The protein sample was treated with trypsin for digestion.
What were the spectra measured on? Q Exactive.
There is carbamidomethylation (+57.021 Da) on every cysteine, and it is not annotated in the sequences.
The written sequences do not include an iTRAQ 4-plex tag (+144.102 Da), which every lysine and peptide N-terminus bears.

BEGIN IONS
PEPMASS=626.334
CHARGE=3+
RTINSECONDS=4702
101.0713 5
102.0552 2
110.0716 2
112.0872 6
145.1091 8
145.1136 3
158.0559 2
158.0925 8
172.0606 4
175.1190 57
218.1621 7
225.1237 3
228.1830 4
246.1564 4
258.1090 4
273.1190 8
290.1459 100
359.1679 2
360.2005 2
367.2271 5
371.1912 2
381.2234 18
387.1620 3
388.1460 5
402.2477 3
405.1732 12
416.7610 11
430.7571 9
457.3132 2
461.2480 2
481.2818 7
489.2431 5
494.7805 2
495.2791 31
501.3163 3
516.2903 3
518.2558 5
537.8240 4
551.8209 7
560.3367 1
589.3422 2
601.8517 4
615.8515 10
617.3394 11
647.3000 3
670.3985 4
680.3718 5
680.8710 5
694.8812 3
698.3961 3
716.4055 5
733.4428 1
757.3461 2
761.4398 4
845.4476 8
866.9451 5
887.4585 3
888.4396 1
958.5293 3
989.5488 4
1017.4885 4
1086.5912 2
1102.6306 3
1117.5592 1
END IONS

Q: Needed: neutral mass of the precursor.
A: By the relation M = (m/z − 1.00728) × 3, M is 1875.980 Da.

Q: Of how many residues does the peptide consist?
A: The peptide has 13 residues.

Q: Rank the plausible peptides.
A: TNEKVELQELN(+0.98)DR
Probability: 99%

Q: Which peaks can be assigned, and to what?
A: 290.15 [y2+]; 175.12 [y1+]; 495.28 [b6++]; 381.22 [b4++]; 405.17 [y3+]; 615.85 [b8++]; 430.76 [b5++]; 158.09 [y1-NH3+]; 145.11 [whole tag]; 273.12 [y2-NH3+]; 551.82 [b7++]; 218.16 [a1+]; 112.09 [R-NH3 immonium]; 518.26 [y4+]; 101.07 [Q immonium]; 680.87 [b9++ M+1]; 388.15 [y3-NH3+]; 489.24 [b3+]; 680.37 [b9++]; 761.44 [b4+]; 246.16 [b1+]; 989.55 [b6+]; 258.11 [int. QE]; 1017.49 [y8+]; 647.30 [y5+]; 402.25 [int. EK]; 501.32 [int. EKV]; 516.29 [int. NEK]; 694.88 [y10++]; 1102.63 [b7+]; 387.16 [y3-H2O+]; 102.06 [E immonium]; 757.35 [y6-H2O+]; 371.19 [int. ELQ]; 360.20 [b2+]; 461.25 [a3+]; 733.44 [a4+]; 888.44 [y7+]

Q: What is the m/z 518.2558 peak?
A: The m/z 518.2558 peak is y4+, meaning the last 4 residues (LNDR), charge 1+.

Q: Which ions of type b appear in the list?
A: b1, b2, b3, b4, b5, b6, b7, b8 and b9.

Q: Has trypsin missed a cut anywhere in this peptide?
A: 1: after K4.

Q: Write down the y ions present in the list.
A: y1, y2, y3, y4, y5, y7, y8 and y10.